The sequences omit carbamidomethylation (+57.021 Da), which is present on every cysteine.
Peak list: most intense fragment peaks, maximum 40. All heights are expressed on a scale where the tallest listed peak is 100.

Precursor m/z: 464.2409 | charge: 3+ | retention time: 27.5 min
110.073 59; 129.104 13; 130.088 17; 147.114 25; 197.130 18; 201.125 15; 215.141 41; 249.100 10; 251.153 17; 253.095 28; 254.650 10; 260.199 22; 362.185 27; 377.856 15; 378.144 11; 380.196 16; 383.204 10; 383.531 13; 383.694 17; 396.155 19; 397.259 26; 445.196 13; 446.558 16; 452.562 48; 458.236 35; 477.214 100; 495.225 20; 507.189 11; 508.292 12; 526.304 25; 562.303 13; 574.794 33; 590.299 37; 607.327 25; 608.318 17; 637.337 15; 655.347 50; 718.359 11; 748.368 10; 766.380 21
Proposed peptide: EIHDLQEEHIK
Certainty: almost certain, 99%
Alternatives: none close
Calculated monoisotopic mass: 1389.6888 Da; Mass error: +8.6 ppm; Intensity explained: 78%; Bond coverage: 8 of 10; Species: Homo sapiens; Measured neutral mass: 1389.701 Da; Stretches of unproven order: E1-I2, L5-Q6
Interpreted peaks:
110.073 59 = imm H; 129.104 13 = y1-H2O; 130.088 17 = y1-NH3; 147.114 25 = y1; 197.130 18 = ?; 201.125 15 = ?; 215.141 41 = a2; 249.100 10 = ?; 251.153 17 = int. IH; 253.095 28 = int. HD; 254.650 10 = y4-H2O++; 260.199 22 = y2; 362.185 27 = b3-H2O; 377.856 15 = ?; 378.144 11 = int. EEH-H2O; 380.196 16 = b3; 383.204 10 = y6-H2O++; 383.531 13 = y9+++; 383.694 17 = y6-NH3++; 396.155 19 = int. EEH; 397.259 26 = y3; 445.196 13 = ?; 446.558 16 = ?; 452.562 48 = ?; 458.236 35 = precursor-H2O+++; 477.214 100 = b4-H2O; 495.225 20 = b4; 507.189 11 = ?; 508.292 12 = y4-H2O; 526.304 25 = y4; 562.303 13 = ?; 574.794 33 = y9++; 590.299 37 = b5-H2O; 607.327 25 = ?; 608.318 17 = ?; 637.337 15 = y5-H2O; 655.347 50 = y5; 718.359 11 = b6-H2O; 748.368 10 = ?; 766.380 21 = y6-NH3

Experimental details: This sample is of Homo sapiens origin. Spectra were acquired by HCD fragmentation.